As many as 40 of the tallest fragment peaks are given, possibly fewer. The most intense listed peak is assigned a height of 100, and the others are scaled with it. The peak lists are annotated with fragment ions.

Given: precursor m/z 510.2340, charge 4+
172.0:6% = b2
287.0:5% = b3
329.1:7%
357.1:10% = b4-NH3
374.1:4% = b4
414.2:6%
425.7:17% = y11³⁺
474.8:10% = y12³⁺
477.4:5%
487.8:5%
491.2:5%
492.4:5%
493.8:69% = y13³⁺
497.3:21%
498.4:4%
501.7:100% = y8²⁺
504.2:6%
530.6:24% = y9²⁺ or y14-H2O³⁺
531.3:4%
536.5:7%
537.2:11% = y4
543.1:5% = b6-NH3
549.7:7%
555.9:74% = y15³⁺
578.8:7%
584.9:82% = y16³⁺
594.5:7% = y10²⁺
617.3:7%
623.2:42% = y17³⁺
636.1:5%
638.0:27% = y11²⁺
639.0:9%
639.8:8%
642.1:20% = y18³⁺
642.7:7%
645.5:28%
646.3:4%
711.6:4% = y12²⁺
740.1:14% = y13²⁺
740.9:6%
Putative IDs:
1. NGDSGEGFSQGSHLQPHQR (near certain, 99%)
Modified residues: none
Molecular formula: C83H124N30O31
Precursor mass error: +1.0 ppm

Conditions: Experimental condition: run type: standard; material: synthetic tryptic peptide pool. Tandem mass spectra were obtained on Orbitrap Fusion ETD by means of CID fragmentation. Low-resolution MS/MS; allow 0.5 m/z on fragment masses. These are synthetic peptides, not a digest.